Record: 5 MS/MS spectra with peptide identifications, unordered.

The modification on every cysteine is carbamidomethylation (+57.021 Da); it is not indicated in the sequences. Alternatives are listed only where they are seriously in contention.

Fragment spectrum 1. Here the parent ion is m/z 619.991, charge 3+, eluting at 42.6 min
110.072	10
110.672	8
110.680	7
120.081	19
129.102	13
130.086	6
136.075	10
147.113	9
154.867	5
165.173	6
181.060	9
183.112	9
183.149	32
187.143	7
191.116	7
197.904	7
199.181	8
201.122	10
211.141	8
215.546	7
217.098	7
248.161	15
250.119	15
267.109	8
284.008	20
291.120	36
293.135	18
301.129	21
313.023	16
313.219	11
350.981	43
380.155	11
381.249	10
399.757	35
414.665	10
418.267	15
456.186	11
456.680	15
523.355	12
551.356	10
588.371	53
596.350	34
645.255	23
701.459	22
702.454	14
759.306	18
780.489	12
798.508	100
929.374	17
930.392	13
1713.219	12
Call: HYESQNSTLPIGLGLTK, near certain
Explained intensity: 51%
Peak identities:
imm(H)	110.072
y1-H2O+	129.102
y1-NH3+	130.086
imm(Y)	136.075
y1+	147.113
y4-NH3++	201.122
y2+	248.161
b2+	301.129
b6++	380.155
LPIG internal	381.249
y8++	399.757
b7-H2O++	414.665
y4+	418.267
PIGLGL internal	551.356
y6+	588.371
b5+	645.255
y7+	701.459
b6+	759.306
y8-H2O+	780.489
y8+	798.508
b8-H2O+	929.374

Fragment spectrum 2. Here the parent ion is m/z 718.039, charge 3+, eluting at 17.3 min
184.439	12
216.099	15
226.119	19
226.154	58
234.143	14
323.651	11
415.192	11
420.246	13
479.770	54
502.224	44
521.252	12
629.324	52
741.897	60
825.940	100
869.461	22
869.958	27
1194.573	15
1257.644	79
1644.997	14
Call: DGNKSPAPKPSDLRPGDVSSK, very likely
Explained intensity: 87%
Peak identities:
PK internal	226.154
y2+	234.143
b4+	415.192
y4+	420.246
y9++	479.770
b5+	502.224
y12++	629.324
y14++	741.897
y16++	825.940
y17++	869.461
y17++ M+1	869.958
b12+	1194.573
y12+	1257.644

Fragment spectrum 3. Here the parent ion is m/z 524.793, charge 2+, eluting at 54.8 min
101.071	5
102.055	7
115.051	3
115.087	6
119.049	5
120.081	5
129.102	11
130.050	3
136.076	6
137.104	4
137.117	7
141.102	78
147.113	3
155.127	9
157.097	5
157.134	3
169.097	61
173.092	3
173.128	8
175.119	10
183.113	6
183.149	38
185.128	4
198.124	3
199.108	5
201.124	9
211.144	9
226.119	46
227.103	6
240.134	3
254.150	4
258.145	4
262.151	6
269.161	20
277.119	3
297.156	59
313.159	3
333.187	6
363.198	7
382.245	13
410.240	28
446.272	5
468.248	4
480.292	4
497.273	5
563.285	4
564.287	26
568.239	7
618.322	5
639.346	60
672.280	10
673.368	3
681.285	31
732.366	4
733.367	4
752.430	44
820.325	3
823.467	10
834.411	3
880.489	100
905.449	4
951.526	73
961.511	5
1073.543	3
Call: PAGAIIYTSR, near certain
Explained intensity: 67%
Peak identities:
imm(Y)	136.076
a2+	141.102
AI-CO internal	157.134
b2+	169.097
y1+	175.119
AI internal	185.128
a3+	198.124
b3+	226.119
y2+	262.151
a4+	269.161
b4+	297.156
y3+	363.198
a5+	382.245
b5+	410.240
y5+	639.346
y6+	752.430
y7+	823.467
y8+	880.489
y9+	951.526
Probably co-isolated: VTAPQPAATNGDLASR, charge 3, m/z 523.61; its peaks: b2+ 201.124, y3+ 333.187, y4+ 446.272, b5+ 497.273, y6+ 618.322, y7+ 732.366

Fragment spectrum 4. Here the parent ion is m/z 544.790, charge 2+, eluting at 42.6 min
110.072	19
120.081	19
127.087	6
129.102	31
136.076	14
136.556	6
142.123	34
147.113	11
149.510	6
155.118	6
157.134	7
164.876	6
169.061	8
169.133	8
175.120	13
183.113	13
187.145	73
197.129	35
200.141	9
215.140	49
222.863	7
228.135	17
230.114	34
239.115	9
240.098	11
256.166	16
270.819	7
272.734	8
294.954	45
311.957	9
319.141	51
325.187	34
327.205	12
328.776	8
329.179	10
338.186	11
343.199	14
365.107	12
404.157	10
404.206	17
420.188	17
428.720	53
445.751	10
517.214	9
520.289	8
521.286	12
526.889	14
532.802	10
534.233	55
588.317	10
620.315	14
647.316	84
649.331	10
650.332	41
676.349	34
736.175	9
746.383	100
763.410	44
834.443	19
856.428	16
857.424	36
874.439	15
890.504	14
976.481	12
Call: LTQVLNTHY, near certain
Explained intensity: 55%
Peak identities:
imm(H)	110.072
imm(Y)	136.076
a2+	187.145
b2-H2O+	197.129
QV-CO internal	200.141
b2+	215.140
QV internal	228.135
TQ internal	230.114
TH internal	239.115
y2+	319.141
b3-H2O+	325.187
VLN internal	327.205
b3+	343.199
y3+	420.188
y7-H2O++	428.720
y4+	534.233
y5+	647.316
y6+	746.383
y7-H2O+	856.428
y7-NH3+	857.424
y7+	874.439

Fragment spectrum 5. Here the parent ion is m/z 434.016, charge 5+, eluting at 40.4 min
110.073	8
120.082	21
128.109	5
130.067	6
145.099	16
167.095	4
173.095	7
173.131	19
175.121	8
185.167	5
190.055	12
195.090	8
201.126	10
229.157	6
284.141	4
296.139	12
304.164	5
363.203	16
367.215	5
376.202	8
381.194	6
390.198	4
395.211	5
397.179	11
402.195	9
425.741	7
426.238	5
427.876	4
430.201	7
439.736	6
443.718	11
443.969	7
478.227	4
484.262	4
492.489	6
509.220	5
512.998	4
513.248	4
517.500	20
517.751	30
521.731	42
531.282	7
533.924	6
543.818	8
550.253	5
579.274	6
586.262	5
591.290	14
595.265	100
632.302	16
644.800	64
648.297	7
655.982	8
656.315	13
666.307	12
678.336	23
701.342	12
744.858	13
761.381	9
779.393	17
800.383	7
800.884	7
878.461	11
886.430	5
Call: VTGHPWSLVFCTSRDGFSL, very likely
Explained intensity: 49%
Peak identities:
imm(H)	110.073
imm(F)	120.082
a2+	173.131
b2+	201.126
PW internal	284.141
b4+	395.211
b8++	439.736
y9++	521.731
y10-H2O++	586.262
y10++	595.265
y11++	644.800
y17+++	655.982
y17+++ M+1	656.315
b6+	678.336
y12++	701.342
y13++	744.858
b8+	878.461
y15++	886.430

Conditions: The material is from Homo sapiens. Fragmented using HCD.